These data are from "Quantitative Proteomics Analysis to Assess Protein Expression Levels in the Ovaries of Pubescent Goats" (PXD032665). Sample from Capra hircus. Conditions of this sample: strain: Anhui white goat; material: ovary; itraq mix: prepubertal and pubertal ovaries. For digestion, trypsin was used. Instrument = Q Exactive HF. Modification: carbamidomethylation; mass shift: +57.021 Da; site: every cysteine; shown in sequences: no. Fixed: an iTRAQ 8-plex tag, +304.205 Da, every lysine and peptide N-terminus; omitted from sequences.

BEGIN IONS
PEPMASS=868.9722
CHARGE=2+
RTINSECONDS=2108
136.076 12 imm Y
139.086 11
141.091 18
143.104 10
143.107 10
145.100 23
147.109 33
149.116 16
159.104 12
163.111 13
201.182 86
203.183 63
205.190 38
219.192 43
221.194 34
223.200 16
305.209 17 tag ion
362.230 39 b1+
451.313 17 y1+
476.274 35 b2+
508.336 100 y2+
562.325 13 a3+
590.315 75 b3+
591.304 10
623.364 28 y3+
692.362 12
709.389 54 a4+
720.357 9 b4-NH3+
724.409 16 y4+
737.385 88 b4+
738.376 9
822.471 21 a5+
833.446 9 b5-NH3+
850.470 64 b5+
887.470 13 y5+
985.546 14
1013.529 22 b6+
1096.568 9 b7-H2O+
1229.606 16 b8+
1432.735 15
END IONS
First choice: GNNFLYTN[Deamidated]GK [almost certain]
Modified residues: deamidation on N8
Chemical formula: C64[13C]14H121N19[15N]2O23
Monoisotopic mass: 1735.9355 Da
Order not fixed by the main ion series: none